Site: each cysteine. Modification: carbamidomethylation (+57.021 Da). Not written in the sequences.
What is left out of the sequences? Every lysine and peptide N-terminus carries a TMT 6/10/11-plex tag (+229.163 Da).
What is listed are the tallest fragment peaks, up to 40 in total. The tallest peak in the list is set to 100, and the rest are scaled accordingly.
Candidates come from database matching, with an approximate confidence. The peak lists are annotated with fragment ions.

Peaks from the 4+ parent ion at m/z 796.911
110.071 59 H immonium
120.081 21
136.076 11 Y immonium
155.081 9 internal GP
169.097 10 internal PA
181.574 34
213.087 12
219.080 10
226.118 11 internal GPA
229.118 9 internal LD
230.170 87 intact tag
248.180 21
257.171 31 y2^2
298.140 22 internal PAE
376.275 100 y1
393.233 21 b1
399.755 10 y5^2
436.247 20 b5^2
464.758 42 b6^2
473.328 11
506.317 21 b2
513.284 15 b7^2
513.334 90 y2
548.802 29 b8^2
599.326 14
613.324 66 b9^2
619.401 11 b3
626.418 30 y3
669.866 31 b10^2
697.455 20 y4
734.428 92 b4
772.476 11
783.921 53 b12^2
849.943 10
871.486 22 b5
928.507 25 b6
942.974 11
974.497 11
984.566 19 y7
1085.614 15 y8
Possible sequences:
#1 YILDHGPAELLDMADSETGETALHK (confidence 0.99)
Mods: only the fixed ones
Backbone bonds with an ion: 18 of 24
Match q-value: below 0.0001
From protein: Diacylglycerol kinase iota (Dgki, D3YWQ0)
Species: Mus musculus

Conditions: The sample material stems from Mus musculus. Recorded for this sample: strain: C57BL/6J background; material: hippocampus; time: postnatal day 20; extract: total proteome (phospho-enrichment flow-through), high-pH reversed-phase fraction; tmt mix: 5 control and 5 Ndr1/2 double knockout hippocampi; fraction: high-pH fraction 4. Digest: trypsin. Spectra from Orbitrap Eclipse, fragmentation method HCD.